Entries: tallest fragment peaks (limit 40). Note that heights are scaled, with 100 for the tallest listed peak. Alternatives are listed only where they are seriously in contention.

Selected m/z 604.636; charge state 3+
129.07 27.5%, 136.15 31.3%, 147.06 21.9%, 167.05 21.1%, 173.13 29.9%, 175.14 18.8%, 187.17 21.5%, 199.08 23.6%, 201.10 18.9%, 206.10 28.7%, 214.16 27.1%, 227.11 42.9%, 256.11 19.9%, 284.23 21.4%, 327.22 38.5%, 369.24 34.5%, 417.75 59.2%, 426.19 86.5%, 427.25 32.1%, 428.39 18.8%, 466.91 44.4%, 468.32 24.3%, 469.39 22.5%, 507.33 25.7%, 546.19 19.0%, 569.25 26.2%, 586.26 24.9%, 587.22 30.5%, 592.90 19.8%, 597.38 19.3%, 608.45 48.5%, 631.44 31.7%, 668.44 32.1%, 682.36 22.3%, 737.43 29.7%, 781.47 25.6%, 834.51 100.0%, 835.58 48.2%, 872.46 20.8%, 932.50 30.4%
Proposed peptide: VPSEPSALVPELS(ph)PGPR
Posterior probability: 99%
Modifications: phosphorylation on S13 | Formula: C77H127N20O28P | Backbone bonds with an ion: 7 of 16 | Source protein: NAC-alpha domain-containing protein 1 (Nacad, Q5SWP3) | Protein positions: 1429-1445 | Taxon: Mus musculus | Neutral mass: 1810.886 Da | Order taken from the database: V1-S3, E4-S6, P10-S13, P14-P16
Peak assignments:
y4+: 426.19
y8-H3PO4++: 417.75
y11++ or y6-H3PO4+: 608.45
y8++: 466.91
y7-H3PO4++: 369.24
y4+ iso1: 427.25
b7+: 668.44
y8+: 932.50
y7-H3PO4+: 737.43
y9-H2O++: 507.33
b8+: 781.47
b3+: 284.23
b6+: 597.38
y1+: 175.14

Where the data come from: Sample source (organism): Mus musculus. Mass spectrometer: Orbitrap Fusion Lumos. Fragments were measured at unit resolution, so match them within 0.5 m/z.